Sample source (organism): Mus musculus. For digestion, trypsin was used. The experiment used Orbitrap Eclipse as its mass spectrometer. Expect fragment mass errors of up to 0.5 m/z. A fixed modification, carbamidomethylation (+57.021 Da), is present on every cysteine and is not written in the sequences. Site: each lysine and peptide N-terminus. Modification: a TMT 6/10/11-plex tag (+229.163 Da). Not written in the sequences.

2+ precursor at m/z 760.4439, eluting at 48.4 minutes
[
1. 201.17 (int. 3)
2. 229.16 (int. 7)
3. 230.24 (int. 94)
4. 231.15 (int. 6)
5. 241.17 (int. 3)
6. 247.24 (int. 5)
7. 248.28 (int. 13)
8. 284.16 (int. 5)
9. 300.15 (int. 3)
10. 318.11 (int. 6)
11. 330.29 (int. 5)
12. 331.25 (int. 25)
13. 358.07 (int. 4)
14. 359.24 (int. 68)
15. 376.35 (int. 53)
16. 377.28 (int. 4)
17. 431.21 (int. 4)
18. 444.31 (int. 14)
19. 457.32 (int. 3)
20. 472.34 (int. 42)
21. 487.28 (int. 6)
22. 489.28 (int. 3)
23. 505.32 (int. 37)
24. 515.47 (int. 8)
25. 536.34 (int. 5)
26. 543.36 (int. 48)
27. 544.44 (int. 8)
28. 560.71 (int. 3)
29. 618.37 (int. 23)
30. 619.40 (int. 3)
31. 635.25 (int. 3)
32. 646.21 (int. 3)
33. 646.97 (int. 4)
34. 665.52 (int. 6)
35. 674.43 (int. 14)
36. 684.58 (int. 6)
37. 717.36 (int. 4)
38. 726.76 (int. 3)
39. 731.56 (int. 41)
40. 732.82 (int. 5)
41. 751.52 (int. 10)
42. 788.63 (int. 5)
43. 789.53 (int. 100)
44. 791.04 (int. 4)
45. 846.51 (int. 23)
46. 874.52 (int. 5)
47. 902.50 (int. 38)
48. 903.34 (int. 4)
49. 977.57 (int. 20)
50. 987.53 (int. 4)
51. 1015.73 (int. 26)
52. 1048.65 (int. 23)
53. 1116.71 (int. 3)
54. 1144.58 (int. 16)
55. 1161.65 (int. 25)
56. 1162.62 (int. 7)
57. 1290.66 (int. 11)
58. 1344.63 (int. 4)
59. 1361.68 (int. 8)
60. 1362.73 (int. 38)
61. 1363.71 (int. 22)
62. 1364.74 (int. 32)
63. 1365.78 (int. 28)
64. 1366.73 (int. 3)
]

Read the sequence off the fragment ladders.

In neutral form, the 2+ precursor at m/z 760.4439 has a mass of 1518.873 Da.

y fragments, read from the C-terminus, starting with one water and one proton (19.018):
y1 376.35: +357.33 = K(+229.16)
y2 505.32: +128.97 = E
y3 618.37: +113.05 = L/I
y4 731.56: +113.19 = L/I
y5 846.51: +114.95 = D
y6 977.57: +131.06 = M
y7 1048.65: +71.08 = A
y8 1161.65: +113.00 = L/I
Last y ion to MH+: 358.23 = E with the terminal +229.16

Starting from a proton (1.007), the b series reads from the N-terminus:
b1 359.24: +358.23 = E with the terminal +229.16
b2 472.34: +113.10 = L/I
b3 543.36: +71.02 = A
b4 674.43: +131.07 = M
b5 789.53: +115.10 = D
b6 902.50: +112.97 = L/I
b7 1015.73: +113.23 = L/I
b8 1144.58: +128.85 = E
The gap from the last b ion to the whole peptide (MH+, less water) is 357.29, which corresponds to K(+229.16)

Spectrum assigned to ELAMDLIEK (calc. 1518.873 Da). The steps do not tell L from I, so the letters chosen there are not shown by the ladders.

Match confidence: 99%
Interpreted peaks: a1 (331.25); b1 (359.24); y1 (376.35); y1 13C (377.28); a2 (444.31); b2 (472.34); y2-H2O (487.28); y6^2 (489.28); y2 (505.32); a3 (515.47); b3 (543.36); b3 13C (544.44); y3 (618.37); y3 13C (619.40); b4 (674.43); y4 (731.56); precursor-H2O^2 (751.52); b5 (789.53); y5 (846.51); a6 (874.52); b6 (902.50); b6 13C (903.34); y6 (977.57); a7 (987.53); b7 (1015.73); y7 (1048.65); a8 (1116.71); b8 (1144.58); y8 (1161.65); y8 13C (1162.62)